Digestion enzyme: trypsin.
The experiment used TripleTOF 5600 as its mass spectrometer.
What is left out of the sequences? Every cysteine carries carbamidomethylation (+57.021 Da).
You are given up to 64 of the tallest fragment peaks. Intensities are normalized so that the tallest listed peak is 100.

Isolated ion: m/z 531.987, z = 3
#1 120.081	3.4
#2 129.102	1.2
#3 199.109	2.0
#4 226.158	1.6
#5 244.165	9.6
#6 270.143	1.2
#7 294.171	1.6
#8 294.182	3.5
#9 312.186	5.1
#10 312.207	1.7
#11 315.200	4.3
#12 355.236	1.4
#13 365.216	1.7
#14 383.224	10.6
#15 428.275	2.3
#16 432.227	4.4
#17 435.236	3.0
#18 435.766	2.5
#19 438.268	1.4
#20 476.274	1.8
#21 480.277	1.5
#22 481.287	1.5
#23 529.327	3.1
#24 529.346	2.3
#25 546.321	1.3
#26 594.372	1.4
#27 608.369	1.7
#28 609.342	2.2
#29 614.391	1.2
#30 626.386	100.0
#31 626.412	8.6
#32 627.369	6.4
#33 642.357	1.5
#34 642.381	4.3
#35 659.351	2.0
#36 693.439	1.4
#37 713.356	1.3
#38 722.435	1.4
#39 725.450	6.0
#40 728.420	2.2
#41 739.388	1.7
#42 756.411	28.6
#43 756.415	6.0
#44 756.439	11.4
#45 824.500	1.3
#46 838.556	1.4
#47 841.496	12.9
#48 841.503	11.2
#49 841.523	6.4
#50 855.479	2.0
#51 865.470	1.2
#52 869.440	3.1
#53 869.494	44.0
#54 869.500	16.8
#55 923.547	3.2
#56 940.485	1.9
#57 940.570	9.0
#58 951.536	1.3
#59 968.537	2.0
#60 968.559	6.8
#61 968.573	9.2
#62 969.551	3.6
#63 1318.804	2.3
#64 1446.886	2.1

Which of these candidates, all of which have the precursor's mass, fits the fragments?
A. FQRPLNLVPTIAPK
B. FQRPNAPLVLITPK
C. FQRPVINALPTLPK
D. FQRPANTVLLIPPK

The answer is A, FQRPLNLVPTIAPK.

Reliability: 0.99
Ions assigned: 244.165: y2 | 315.200: y3 | 529.327: y5 | 626.386: y6 | 725.450: y7 | 838.556: y8 | 1318.804: y12 | 1446.886: y13 | 432.227: b3 | 642.381: b5 | 756.415: b6 | 869.500: b7 | 968.573: b8 | 129.102: y1-H2O | 608.369: y6-H2O | 739.388: b6-NH3 | 951.536: b8-NH3 | 476.274: b8-NH3++ | 728.420: a6 | 841.503: a7 | 940.570: a8 | 199.109: internal PT | 438.268: internal PLNL | 481.287: internal RPLN | 120.081: imm. F